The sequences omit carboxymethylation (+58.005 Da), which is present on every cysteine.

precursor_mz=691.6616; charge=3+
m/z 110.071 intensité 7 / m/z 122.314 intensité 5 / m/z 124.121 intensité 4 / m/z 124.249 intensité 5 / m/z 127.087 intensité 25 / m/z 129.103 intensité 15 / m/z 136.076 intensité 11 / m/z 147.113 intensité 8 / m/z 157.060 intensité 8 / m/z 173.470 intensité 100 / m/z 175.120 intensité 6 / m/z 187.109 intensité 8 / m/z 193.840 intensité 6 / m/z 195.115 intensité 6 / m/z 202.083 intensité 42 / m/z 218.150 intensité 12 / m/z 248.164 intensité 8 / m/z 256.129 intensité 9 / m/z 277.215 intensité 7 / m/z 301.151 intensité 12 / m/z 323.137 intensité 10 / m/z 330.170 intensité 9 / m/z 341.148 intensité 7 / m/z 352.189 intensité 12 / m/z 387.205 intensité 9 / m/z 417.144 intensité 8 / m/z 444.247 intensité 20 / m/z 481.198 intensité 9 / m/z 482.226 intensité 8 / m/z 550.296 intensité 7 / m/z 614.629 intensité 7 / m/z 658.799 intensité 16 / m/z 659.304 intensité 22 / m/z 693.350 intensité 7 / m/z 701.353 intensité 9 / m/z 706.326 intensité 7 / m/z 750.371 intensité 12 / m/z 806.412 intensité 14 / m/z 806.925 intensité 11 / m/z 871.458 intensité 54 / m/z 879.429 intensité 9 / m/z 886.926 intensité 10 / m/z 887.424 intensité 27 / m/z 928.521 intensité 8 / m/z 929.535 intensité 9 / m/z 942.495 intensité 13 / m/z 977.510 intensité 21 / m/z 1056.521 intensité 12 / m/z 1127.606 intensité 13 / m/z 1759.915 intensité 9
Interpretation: SNVCINGNHVYLEQPEAK (confidence 90%)
Modifications: only the fixed ones; Theoretical neutral mass: 2071.9633 Da; Precursor mass error: -0.2 ppm; Cleavages seen: 8 of 17; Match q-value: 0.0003; Source protein: Rab11 family-interacting protein 1 (RAB11FIP1, Q6WKZ4); Organism: Homo sapiens
Explained peaks: 202.083 is b_2+, 977.510 is y_8+, 444.247 is y_4+, 129.103 is y_1-H2O+, 806.412 is y_14++, 301.151 is b_3+, 218.150 is y_2+, 136.076 is immonium Y, 886.926 is y_15++, 330.170 is y_3-NH3+, 701.353 is y_6+, 147.113 is y_1+, 110.071 is immonium H

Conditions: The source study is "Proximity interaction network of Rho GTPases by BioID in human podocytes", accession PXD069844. The sample material stems from Homo sapiens. The proteins underwent trypsin digestion. Analysis was carried out on Orbitrap Fusion.